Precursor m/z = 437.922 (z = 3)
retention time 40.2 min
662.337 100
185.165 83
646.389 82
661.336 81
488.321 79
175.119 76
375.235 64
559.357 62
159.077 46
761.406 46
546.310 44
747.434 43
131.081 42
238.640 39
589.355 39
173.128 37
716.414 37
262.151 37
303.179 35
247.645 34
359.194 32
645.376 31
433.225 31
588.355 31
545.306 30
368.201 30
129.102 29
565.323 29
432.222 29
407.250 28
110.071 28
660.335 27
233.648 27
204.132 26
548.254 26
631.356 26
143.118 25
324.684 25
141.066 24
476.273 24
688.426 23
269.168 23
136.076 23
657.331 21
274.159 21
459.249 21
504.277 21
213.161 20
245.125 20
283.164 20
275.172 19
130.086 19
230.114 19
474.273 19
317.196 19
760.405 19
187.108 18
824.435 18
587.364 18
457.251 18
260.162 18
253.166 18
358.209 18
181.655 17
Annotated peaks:
110.071: imm(H)
175.119: y1
204.132: b3++
238.640: b4-H2O++
245.125: y2-NH3
247.645: b4++
253.166: b2-NH3
262.151: y2
274.159: b5-H2O++
283.164: b5++
324.684: b6-H2O++
358.209: y3-NH3
368.201: b7-H2O++
375.235: y3
407.250: b3
476.273: b4-H2O
488.321: y4
559.357: y5
565.323: b5
646.389: y6
747.434: y7
824.435: b8
Matches:
1. LRHSATSALLSR: 99%
Intensity explained: 38%
Bonds covered: 9 of 11
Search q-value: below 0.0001
Protein's organism: Mycobacterium tuberculosis
Observed mass: 1310.744 Da
Residues the ladder does not order: L1-H3
Another precursor seems to contribute: SAAVLDAAR [z=2] - b2 159.077, b3 230.114, y3 317.196, y4 432.222, y5 545.306

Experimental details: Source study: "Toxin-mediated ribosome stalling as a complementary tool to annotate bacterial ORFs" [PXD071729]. Sample organism: Mycobacterium tuberculosis H37Rv. The proteins had been digested by trypsin. Measured on Orbitrap Eclipse.